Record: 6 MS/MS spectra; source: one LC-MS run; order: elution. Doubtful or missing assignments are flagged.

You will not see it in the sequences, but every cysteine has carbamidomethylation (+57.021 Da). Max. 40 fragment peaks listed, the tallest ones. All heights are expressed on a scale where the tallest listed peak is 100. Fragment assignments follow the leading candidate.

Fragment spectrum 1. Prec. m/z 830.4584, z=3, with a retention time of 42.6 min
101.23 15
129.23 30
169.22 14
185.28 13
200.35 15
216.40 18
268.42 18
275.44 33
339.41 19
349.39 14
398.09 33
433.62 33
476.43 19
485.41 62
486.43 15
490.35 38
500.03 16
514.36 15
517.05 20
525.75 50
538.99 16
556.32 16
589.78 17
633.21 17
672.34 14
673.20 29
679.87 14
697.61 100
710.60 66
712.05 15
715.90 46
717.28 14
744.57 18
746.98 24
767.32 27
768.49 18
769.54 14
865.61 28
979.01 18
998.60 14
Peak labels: 129.23 is y1-18, 185.28 is b2, 275.44 is y2, 349.39 is b7^2+, 398.09 is b8^2+, 433.62 is b9^2+, 485.41 is y4, 486.43 is y4 isotope, 525.75 is b11^2+, 556.32 is y5, 589.78 is b12^2+, 633.21 is b13^2+, 710.60 is y7, 865.61 is b9
Candidates:
1. SPRPTSAPAIAQSQVTEGPGAPIKK with an M+1 precursor, 85%
Elemental formula: C108H182N32O35
Bonds covered: 11 of 24
Protein's organism: Mus musculus
Precursor neutral mass: 2488.353 Da (M+1 peak)
Order not fixed by the main ion series: S1-P2, R3-A7, I10-A11, Q14-G18, P19-G20, P22-I23

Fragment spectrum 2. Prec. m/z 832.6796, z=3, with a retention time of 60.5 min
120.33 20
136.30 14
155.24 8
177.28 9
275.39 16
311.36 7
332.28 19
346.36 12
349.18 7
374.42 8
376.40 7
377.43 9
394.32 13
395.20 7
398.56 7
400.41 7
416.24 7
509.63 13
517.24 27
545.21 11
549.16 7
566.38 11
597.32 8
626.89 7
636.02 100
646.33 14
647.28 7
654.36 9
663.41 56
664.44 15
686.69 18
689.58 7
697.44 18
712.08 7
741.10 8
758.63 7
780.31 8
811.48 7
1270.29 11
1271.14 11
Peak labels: 120.33 is immonium F, 136.30 is immonium Y, 177.28 is a2, 332.28 is y7^2+, 346.36 is y4, 349.18 is a4, 416.24 is b5-18, 566.38 is y6, 597.32 is b6, 646.33 is y7-17, 647.28 is y7-17 isotope, 663.41 is y7, 664.44 is y7 isotope, 686.69 is b16^2+, 697.44 is y16^2+
Candidates:
1. GFGDGYN[Deamidated]GYGGGPGGGNFGGSPGYGGGR, 40%
Precursor neutral mass: 2495.017 Da

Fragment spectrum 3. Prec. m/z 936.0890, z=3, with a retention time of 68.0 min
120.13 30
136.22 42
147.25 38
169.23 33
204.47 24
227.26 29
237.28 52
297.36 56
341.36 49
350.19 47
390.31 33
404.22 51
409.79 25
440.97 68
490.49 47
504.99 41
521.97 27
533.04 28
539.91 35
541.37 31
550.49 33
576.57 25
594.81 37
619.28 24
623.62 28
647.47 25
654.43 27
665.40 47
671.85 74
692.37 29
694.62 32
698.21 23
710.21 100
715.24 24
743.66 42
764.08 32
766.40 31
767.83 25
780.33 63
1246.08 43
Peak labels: 120.13 is immonium F, 136.22 is immonium Y, 147.25 is y1, 237.28 is b2, 350.19 is b3, 550.49 is b5, 576.57 is y5-18, 647.47 is y6-18, 665.40 is y6, 692.37 is b6-18, 694.62 is y12^2+, 710.21 is b12^2+ or b6, 780.33 is y7 or y14^2+
Candidates:
1. VHLSICFPEYDGNNSYEDAGNYIK with an M+1 precursor, 85%
Elemental formula: C124H177N31O42S
Bonds covered: 6 of 23
Protein's organism: Mus musculus
Precursor neutral mass: 2805.245 Da (M+1 peak)
Order not fixed by the main ion series: V1-H2, S4-I5, C6-G12, N13-D18, A19-I23

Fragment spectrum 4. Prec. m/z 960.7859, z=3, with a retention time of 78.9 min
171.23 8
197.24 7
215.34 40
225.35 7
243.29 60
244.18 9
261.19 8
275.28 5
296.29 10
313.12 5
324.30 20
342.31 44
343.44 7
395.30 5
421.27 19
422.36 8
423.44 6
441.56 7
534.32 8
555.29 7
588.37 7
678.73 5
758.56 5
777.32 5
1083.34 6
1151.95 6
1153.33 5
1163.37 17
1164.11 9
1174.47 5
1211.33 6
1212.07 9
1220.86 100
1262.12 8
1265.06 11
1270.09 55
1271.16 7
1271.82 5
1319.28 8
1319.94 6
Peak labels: 215.34 is a2, 225.35 is b2-18, 243.29 is b2, 261.19 is y2, 324.30 is b3-18, 342.31 is b3, 421.27 is y3, 422.36 is y3 isotope, 441.56 is b4, 534.32 is y4, 555.29 is b5, 777.32 is y6, 1083.34 is y18^2+, 1163.37 is y19^2+, 1211.33 is y20-18^2+, 1319.28 is y22^2+
Candidates:
1. ELVVNCCTEFIHLISSEANEICNK with an M+1 precursor, 40%
2. ELVVN[Deamidated]CCTEFIHLISSEANEICNK, 15%
3. ELVVNCCTEFIHLISSEAN[Deamidated]EICNK, 15%
Precursor neutral mass: 2879.336 Da (M+1 peak)

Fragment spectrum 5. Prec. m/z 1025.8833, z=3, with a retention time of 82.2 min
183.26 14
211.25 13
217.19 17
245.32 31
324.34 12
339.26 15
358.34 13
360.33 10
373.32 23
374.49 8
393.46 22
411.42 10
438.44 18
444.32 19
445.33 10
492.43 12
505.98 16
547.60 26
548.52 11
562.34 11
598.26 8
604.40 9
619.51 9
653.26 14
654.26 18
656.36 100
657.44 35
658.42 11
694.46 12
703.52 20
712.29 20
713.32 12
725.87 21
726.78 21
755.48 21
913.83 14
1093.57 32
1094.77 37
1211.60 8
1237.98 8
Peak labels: 373.32 is y3, 374.49 is y3 isotope, 444.32 is y4, 505.98 is b11^2+, 547.60 is y10^2+, 562.34 is b12^2+, 656.36 is y6 or b7, 712.29 is b15^2+, 725.87 is y13^2+, 755.48 is y7, 1093.57 is y10
Candidates:
1. KGGQAVDSGIPLLSVSDPFIPLQVPDAPEK with an M+1 precursor, 40%
2. KGGQ[Deamidated]AVDSGIPLLSVSDPFIPLQVPDAPEK, 20%
3. KGGQAVDSGIPLLSVSDPFIPLQ[Deamidated]VPDAPEK, 20%
Precursor neutral mass: 3074.628 Da (M+1 peak)

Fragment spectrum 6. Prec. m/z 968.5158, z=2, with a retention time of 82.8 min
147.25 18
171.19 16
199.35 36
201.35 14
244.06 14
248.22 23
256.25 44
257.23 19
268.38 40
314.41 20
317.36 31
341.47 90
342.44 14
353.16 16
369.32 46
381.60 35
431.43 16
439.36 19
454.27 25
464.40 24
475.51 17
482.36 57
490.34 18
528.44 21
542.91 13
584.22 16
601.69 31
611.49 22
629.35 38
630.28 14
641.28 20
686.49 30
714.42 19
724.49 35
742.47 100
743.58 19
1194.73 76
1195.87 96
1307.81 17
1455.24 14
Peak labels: 147.25 is y1, 171.19 is a2, 199.35 is b2, 256.25 is b3, 317.36 is y3, 369.32 is b4, 431.43 is y4, 464.40 is b5-18, 482.36 is b5, 611.49 is b6-18, 629.35 is b6, 630.28 is b6 isotope, 724.49 is b7-18, 742.47 is b7, 743.58 is b7 isotope, 1194.73 is y11, 1307.81 is y12
Candidates:
1. TPGIIFIPGYLSN[Deamidated]MNGIK, 50%
2. TPGIIFIPGYLSNMN[Deamidated]GIK, 40%
The doubt is over which residue is modified.
Protein's organism: Mus musculus
Precursor neutral mass: 1935.017 Da

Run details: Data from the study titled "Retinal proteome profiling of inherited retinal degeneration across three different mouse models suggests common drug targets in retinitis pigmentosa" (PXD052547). The origin of the sample is Mus musculus. The sample: material: retina; genotype: RhoP23H/WT heterozygous; health: retinitis pigmentosa model (autosomal dominant). Digestion of the proteins employed trypsin. Precursors were fragmented using HCD; instrument: Orbitrap Fusion Lumos. Fragments were measured at unit resolution, so match them within 0.5 m/z.